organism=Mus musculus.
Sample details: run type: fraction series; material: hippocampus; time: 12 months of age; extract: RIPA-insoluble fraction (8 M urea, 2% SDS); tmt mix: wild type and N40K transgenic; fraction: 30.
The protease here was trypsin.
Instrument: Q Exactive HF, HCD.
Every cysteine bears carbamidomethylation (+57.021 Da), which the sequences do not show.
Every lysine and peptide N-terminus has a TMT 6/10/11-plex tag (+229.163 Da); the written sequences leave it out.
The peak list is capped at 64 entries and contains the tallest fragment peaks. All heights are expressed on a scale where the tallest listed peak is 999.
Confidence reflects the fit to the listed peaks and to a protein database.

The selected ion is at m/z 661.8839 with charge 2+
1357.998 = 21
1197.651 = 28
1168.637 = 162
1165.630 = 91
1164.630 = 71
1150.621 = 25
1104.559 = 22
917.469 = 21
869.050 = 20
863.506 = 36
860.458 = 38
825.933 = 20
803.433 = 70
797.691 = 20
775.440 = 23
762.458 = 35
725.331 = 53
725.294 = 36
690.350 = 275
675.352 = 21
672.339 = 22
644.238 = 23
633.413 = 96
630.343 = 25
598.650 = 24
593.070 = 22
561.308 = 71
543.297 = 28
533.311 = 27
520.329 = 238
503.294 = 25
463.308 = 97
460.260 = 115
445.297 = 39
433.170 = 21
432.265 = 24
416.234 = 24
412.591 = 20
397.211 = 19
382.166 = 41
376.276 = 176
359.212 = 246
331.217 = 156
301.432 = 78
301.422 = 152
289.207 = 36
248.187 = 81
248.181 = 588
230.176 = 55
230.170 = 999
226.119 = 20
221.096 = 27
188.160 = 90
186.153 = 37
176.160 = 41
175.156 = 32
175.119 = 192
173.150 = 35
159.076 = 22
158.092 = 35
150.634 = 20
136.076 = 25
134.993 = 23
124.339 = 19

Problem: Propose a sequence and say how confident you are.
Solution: ETTELGSK, probability 99%

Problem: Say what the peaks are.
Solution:
m/z 230.170: intact tag
m/z 690.350: b4
m/z 359.212: b1
m/z 520.329: y3
m/z 376.276: y1
m/z 331.217: a1
m/z 460.260: b2
m/z 463.308: y2
m/z 633.413: y4
m/z 561.308: b3
m/z 803.433: b5
m/z 445.297: y2-H2O
m/z 860.458: b6
m/z 863.506: y6
m/z 762.458: y5
m/z 543.297: b3-H2O
m/z 533.311: a3
m/z 432.265: a2
m/z 775.440: a5
m/z 672.339: b4-H2O

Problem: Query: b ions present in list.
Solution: b1, b2, b3, b4, b5 and b6.

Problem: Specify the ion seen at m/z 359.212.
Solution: Peak m/z 359.212 -> b1: the first residue (E), charge 1+.